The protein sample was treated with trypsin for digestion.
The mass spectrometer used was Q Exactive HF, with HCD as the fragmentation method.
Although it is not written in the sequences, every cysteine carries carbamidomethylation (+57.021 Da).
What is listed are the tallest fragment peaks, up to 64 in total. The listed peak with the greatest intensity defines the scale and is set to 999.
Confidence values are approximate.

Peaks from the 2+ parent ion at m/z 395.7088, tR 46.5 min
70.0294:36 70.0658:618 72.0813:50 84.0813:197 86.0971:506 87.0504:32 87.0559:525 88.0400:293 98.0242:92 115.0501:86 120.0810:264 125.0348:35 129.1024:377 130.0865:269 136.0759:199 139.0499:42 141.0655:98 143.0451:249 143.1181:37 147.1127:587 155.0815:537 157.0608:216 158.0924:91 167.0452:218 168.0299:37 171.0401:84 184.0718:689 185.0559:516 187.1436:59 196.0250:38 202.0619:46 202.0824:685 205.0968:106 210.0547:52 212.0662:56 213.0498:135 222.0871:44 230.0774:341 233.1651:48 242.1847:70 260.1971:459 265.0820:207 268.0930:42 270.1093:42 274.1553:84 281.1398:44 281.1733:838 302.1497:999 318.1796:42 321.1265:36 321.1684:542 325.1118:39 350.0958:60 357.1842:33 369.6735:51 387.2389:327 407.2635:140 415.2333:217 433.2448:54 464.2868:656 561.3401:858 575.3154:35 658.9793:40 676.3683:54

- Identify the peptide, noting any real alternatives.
    NDPGFLK | 99%

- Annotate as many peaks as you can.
  70.0658: P immonium
84.0813: K-NH3 immonium
86.0971: L/I immonium
87.0559: a1
88.0400: D immonium
120.0810: F immonium
129.1024: y1-H2O
130.0865: y1-NH3
147.1127: y1
155.0815: PG internal
202.0824: a2
205.0968: GF internal
212.0662: b2-H2O
213.0498: b2-NH3
230.0774: b2
242.1847: y2-H2O
260.1971: y2
270.1093: DPG internal
281.1733: y5^2+
302.1497: PGF internal
318.1796: GFL internal
407.2635: y3
415.2333: PGFL internal
464.2868: y4
561.3401: y5
676.3683: y6

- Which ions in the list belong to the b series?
  b2.

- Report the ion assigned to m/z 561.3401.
  The peak at m/z 561.3401 is assigned to y5, which represents the last 5 residues (PGFLK), charge 1+.

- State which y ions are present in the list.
  y1, y2, y3, y4, y5 and y6.